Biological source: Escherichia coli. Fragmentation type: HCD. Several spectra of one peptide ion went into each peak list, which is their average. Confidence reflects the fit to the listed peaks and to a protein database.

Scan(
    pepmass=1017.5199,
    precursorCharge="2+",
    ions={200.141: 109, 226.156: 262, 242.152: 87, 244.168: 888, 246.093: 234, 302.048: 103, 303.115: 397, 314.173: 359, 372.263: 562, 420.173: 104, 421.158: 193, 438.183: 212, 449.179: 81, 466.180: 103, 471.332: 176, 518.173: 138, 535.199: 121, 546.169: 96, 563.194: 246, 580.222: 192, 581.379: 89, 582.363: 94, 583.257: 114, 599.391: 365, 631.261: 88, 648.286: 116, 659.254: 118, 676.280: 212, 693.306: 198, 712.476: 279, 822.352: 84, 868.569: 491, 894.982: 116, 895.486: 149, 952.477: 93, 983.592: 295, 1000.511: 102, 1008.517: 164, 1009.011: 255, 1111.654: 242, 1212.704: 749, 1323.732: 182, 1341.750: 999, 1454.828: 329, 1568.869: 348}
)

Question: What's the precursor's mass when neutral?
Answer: Computed: 2033.025 Da. Method: (m/z − 1.00728) × 2.

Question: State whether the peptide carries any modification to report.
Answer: Nope.

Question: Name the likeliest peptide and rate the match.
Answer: MNGYNIETQDGVIQVKPK
P(correct): 0.99

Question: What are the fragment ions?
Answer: 1341.750 = y12, 244.168 = y2, 1212.704 = y11, 372.263 = y3, 868.569 = y8, 303.115 = b3, 599.391 = y5, 1568.869 = y14, 1454.828 = y13, 983.592 = y9, 712.476 = y6, 226.156 = y2-H2O, 1009.011 = p-NH3++, 563.194 = b5-NH3, 1111.654 = y10, 246.093 = b2, 438.183 = a4, 676.280 = b6-NH3, 693.306 = b6, 580.222 = b5, 1323.732 = y12-H2O, 471.332 = y4, 1008.517 = p-H2O++, 895.486 = y16++ iso1, 894.982 = y16++, 466.180 = b4, 582.363 = y5-NH3, 242.152 = internal IQ, 822.352 = b7, 449.179 = internal NGYN

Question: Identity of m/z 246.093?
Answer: Ion b2 is the peak at m/z 246.093: the first 2 residues (MN), charge 1+.